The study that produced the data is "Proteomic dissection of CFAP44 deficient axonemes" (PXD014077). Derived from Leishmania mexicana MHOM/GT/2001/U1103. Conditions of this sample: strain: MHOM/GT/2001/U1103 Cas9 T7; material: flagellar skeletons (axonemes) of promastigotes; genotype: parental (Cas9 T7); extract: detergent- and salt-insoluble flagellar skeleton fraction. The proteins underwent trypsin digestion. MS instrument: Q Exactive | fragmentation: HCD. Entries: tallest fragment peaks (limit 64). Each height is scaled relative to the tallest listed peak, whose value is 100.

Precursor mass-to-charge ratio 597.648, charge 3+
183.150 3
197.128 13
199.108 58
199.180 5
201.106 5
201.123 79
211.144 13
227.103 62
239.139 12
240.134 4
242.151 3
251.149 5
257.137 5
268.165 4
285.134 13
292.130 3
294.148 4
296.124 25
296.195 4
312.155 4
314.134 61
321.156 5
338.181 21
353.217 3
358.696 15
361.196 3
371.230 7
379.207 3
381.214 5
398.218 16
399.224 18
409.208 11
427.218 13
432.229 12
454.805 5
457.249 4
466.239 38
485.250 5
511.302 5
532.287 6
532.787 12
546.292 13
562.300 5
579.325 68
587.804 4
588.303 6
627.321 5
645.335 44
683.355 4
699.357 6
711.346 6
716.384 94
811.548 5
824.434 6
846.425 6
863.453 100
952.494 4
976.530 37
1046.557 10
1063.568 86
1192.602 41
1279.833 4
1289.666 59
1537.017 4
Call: SLIGMPESLFHLQYR [99%]
PTMs: none | Elemental formula: C82H127N21O22S | Intensity explained: 84% | Bonds covered: 11 of 14 | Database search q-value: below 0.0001 | Order not shown by the fragments: S1-L2, I3-G4, Y14-R15
Interpreted peaks:
* 863.453 = y6
* 716.384 = y5
* 1063.568 = y8
* 201.123 = b2
* 579.325 = y4
* 227.103 = int. PE
* 314.134 = int. PES
* 1289.666 = y10
* 199.108 = int. PE-CO
* 645.335 = y10^2
* 1192.602 = y9
* 466.239 = y3
* 976.530 = y7
* 296.124 = int. PES-H2O
* 338.181 = y2
* 398.218 = int. LFH
* 358.696 = y5^2
* 285.134 = int. FH
* 427.218 = int. PESL
* 432.229 = y6^2
* 371.230 = b4
* 711.346 = int. PESLFH
* 532.287 = y8^2
* 699.357 = y5-NH3
* 846.425 = y6-NH3
* 321.156 = y2-NH3
* 511.302 = int. LFHL
* 251.149 = int. HL
* 562.300 = y4-NH3
* 485.250 = int. SLFH
* 587.804 = y9-H2O^2
* 296.195 = b3-H2O
* 292.130 = int. QY
* 379.207 = int. HLQ
* 242.151 = int. LQ
* 353.217 = b4-H2O